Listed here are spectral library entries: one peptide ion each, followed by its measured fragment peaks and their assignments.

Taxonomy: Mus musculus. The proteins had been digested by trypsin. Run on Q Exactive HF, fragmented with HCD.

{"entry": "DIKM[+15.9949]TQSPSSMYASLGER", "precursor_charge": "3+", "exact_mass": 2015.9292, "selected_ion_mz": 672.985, "mz": [101.071, 104.053, 110.071, 129.102, 136.076, 157.097, 167.019, 173.129, 175.119, 176.020, 178.054, 185.092, 185.164, 201.123, 203.020, 210.025, 212.041, 229.118, 254.114, 260.041, 276.017, 308.063, 361.182, 458.725, 474.267, 561.299, 579.273, 592.275, 632.337, 666.301, 733.353, 779.387, 795.399, 820.387, 916.444, 926.436, 1013.472, 1014.460, 1100.505, 1197.557], "ab": [9, 22, 10, 51, 50, 14, 18, 9, 27, 13, 17, 18, 13, 63, 9, 14, 20, 13, 13, 11, 12, 14, 32, 9, 20, 68, 11, 12, 96, 21, 10, 17, 100, 15, 20, 24, 22, 12, 20, 14], "ion": ["imm. Q", "imm. M", "", "", "imm. Y", "internal-SP-CO", "", "", "y1", "", "", "internal-SP", "", "a2", "", "", "", "b2", "", "", "", "", "y3", "", "y4", "y5", "", "", "y6", "", "b6", "", "y7", "b7", "", "y8", "y9", "", "y10", "y11"]}
Est. probability: 0.99

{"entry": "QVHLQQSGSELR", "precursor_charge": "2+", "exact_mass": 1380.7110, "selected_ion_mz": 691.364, "mz": [101.071, 110.071, 129.102, 131.070, 134.081, 149.080, 175.118, 178.053, 182.129, 200.139, 210.025, 210.123, 212.041, 223.155, 244.164, 251.148, 262.151, 272.171, 288.203, 347.182, 348.164, 365.193, 430.241, 577.801, 643.303, 648.329, 682.354, 682.854, 776.383, 794.424, 826.412, 851.454, 887.418, 904.443, 941.446, 961.527, 962.508, 1017.530, 1042.438, 1154.587], "ab": [22, 71, 41, 23, 54, 27, 53, 100, 21, 28, 35, 20, 19, 21, 29, 33, 21, 68, 45, 24, 49, 50, 65, 29, 18, 37, 30, 51, 42, 17, 32, 22, 18, 90, 17, 25, 25, 72, 17, 46], "ion": ["a1", "imm. H", "", "", "", "", "y1", "", "", "a2", "", "b2-H2O", "", "internal-HL-CO", "", "internal-HL", "", "", "y2", "b3-H2O", "b3-NH3", "b3", "", "y10 2+", "", "y6", "precursor-H2O 2+", "precursor-NH3 2+", "y7", "", "", "", "y8-NH3", "y8", "", "", "", "y9", "", "y10"]}
Est. probability: 0.99